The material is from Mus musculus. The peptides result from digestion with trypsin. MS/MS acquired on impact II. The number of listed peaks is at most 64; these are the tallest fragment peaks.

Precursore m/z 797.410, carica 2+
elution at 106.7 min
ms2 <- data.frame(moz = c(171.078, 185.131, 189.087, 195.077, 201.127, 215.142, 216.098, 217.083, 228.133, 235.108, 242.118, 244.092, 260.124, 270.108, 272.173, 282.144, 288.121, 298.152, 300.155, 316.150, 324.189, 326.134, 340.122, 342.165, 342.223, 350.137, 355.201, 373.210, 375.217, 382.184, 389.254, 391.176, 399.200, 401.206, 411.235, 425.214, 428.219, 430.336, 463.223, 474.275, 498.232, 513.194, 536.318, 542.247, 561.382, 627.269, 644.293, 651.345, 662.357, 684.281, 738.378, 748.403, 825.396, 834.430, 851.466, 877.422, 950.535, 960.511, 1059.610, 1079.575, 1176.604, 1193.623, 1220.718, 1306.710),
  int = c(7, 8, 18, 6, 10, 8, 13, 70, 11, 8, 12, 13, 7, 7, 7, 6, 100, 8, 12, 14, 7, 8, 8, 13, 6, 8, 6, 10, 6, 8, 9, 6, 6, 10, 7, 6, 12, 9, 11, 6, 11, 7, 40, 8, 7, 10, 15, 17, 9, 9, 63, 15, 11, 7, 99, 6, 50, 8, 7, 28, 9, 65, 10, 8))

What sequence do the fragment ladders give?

The precursor appears at m/z 797.410 with charge 2+; its neutral mass is 1592.805 Da.

Stepping through the y ions from the C-terminus, beginning from water plus a proton (19.018):
y? 389.254: +370.236 = a gap, left open
y? 536.318: +147.064 = F
y? 651.345: +115.027 = D
y? 738.378: +87.033 = S
y? 851.466: +113.088 = L/I
y? 950.535: +99.069 = V
y? 1079.575: +129.040 = E
y? 1193.623: +114.048 = N
y? 1306.710: +113.087 = L/I
Going from the last y ion to the whole peptide (MH+): 287.10 = a gap, left open

In the b series, reading runs from the N-terminus and begins at a proton (1.007):
b2 217.083: +216.076 = a gap that may be C + L/I, or D + T, or E + S (this step gives no order)
b3 288.121: +71.038 = A
b4 401.206: +113.085 = L/I
b6 644.293: +243.087 = a gap that may be D + Q, or E + N, or G + W (this step gives no order)

Partial sequence: {216.076}ALNEVLSDF{370.236}. I and L are not distinguished.

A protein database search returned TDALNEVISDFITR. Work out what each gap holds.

216.076 = TD (calculated 216.075)
370.236 = ITR (calculated 370.233)
Whole peptide: calculated 1592.805 Da, measured 1592.805.

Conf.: 99%
Peak annotations:
m/z 389.254: y3 +ITR
m/z 536.318: y4 +F
m/z 651.345: y5 +D
m/z 738.378: y6 +S
m/z 851.466: y7 +I
m/z 950.535: y8 +V
m/z 1079.575: y9 +E
m/z 1193.623: y10 +N
m/z 1306.710: y11 +L
m/z 217.083: b2 +TD
m/z 288.121: b3 +A
m/z 401.206: b4 +L
m/z 644.293: b6 +NE
m/z 834.430: y7-NH3
m/z 1176.604: y10-NH3
m/z 270.108: b3-H2O
m/z 627.269: b6-NH3
m/z 189.087: a2
m/z 260.124: a3
m/z 373.210: a4
m/z 185.131: internal-AL
m/z 215.142: internal-IT
m/z 216.098: internal-NE-CO
m/z 244.092: internal-NE
m/z 300.155: internal-DAL
m/z 316.150: internal-ISD
m/z 350.137: internal-SDF
m/z 428.219: internal-ALNE
m/z 463.223: internal-ISDF